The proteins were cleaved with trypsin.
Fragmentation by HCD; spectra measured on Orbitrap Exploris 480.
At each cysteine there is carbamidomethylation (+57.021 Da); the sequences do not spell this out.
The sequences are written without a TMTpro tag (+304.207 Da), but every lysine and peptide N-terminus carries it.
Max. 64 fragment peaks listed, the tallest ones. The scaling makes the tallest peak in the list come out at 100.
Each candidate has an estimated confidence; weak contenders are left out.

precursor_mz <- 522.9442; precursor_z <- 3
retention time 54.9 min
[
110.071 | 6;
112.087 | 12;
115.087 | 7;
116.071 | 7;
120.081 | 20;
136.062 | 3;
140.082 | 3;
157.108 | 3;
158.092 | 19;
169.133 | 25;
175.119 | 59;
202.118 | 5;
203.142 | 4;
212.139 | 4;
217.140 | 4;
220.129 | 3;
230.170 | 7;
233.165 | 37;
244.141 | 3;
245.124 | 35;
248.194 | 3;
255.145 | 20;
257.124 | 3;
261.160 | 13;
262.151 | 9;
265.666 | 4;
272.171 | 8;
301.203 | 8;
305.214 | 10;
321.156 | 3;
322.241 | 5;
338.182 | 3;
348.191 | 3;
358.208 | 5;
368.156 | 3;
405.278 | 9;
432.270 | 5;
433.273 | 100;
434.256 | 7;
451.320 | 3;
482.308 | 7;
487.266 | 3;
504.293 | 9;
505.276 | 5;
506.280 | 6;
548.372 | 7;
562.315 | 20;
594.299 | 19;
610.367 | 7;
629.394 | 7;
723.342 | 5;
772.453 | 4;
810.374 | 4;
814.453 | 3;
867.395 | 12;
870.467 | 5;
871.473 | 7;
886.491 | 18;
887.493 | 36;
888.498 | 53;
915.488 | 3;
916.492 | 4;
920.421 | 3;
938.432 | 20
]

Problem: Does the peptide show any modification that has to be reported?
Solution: The answer is no.

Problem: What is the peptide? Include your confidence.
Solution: QPVAGSEGAQYR
ID confidence: 0.99
Next best: n/a

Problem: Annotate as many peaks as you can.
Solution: {"imm. R-NH3": 112.09, "y1-H2O": 157.11, "y1-NH3": 158.09, "y1": 175.12, "internal GAQ": 257.12, "cleaved tag": 305.21, "y2-NH3": 321.16, "y2": 338.18, "a1": 405.28, "b1": 433.27, "y5": 594.30, "b3": 629.39, "y6": 723.34, "y7": 810.37, "y8": 867.40, "y9-H2O": 920.42, "y9": 938.43}